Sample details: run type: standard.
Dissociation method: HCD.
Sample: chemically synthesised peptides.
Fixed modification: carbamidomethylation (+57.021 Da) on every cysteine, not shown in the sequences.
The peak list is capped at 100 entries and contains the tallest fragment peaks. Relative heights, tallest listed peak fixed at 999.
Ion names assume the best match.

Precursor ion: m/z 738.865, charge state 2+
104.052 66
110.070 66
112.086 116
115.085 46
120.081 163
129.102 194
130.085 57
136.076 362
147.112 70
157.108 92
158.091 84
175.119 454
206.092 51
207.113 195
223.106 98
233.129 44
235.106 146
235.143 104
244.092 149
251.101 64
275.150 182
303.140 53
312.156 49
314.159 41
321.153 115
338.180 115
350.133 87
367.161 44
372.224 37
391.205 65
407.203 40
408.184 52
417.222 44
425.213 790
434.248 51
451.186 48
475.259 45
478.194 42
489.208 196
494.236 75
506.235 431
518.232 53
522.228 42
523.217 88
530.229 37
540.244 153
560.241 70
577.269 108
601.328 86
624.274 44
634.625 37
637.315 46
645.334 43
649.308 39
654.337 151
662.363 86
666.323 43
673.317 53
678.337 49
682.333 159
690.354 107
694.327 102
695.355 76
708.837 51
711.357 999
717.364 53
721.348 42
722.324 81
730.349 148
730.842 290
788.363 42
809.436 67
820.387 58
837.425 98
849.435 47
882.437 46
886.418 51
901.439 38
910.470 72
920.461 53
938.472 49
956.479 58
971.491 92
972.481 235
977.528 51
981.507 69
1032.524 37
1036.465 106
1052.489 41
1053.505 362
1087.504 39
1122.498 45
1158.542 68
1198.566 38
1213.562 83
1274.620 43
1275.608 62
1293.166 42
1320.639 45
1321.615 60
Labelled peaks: 175.119 is y1 +R, 338.180 is y2 +Y, 425.213 is y3 +S, 971.491 is y8, 391.205 is b3 +RYA, 506.235 is b4 +D, 577.269 is b5 +A, 690.354 is b6 +I, 837.425 is b7 +F, 938.472 is b8 +T, 157.108 is y1-H2O, 158.091 is y1-NH3, 321.153 is y2-NH3, 407.203 is y3-H2O, 408.184 is y3-NH3, 522.228 is y4-NH3, 882.437 is y7-H2O, 303.140 is b2-NH3, 489.208 is b4-NH3, 560.241 is b5-NH3, 820.387 is b7-NH3, 920.461 is b8-H2O, 662.363 is a6, 910.470 is a8, 730.349 is prec-NH3^2+, 350.133 is internal YAD, 112.086 is R-NH3 immonium, 120.081 is F immonium, 136.076 is Y immonium
Peptide call: RYADAIFTNSYR - confident, 99%
Chemical formula: C66H97N19O20; Calculated mass: 1475.7157 Da; Share of listed intensity explained: 39%; Backbone bonds with an ion: 9 of 11; Residues the ladder does not order: R1-A3